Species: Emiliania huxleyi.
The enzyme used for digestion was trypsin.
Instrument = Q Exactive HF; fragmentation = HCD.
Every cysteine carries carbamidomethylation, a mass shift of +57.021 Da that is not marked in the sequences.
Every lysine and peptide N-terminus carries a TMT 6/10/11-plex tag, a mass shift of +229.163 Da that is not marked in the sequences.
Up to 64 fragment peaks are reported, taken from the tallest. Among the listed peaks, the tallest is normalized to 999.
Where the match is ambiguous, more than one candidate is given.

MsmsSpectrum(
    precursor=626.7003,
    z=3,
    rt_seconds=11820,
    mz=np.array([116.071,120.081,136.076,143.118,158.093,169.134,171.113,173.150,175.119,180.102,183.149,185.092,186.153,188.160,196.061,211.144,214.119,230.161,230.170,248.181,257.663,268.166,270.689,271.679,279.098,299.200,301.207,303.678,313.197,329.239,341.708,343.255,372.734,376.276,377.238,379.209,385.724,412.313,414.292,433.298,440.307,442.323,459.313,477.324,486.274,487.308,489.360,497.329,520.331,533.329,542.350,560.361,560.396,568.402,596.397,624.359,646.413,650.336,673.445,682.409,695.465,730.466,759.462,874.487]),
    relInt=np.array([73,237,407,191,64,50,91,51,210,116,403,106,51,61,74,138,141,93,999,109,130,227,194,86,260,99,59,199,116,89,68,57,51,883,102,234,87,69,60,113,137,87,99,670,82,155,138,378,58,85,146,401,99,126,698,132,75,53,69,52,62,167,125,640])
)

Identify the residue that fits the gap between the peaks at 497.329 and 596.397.
Subtraction gives 99.068, which matches the residue mass of valine (V) (99.068).

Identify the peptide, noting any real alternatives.
1) PLGVYDPLGLM(ox)TK [confident]

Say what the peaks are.
Y immonium (136.076) | y2-H2O 2+ (230.161) | cleaved tag (230.170) | internal PLG (268.166) | y3-H2O 2+ (303.678) | y1 (376.276) | a2 (412.313) | b2 (440.307) | y2-H2O (459.313) | y2 (477.324) | b3 (497.329) | y3-CH4SO (560.361) | a4 (568.402) | b4 (596.397) | y3 (624.359) | y4-CH4SO (673.445) | y5-CH4SO (730.466) | b5 (759.462) | b6 (874.487)

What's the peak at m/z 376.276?
That peak, m/z 376.276, is y1: the last residue (K), charge 1+.

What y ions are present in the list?
y1, y2 and y3.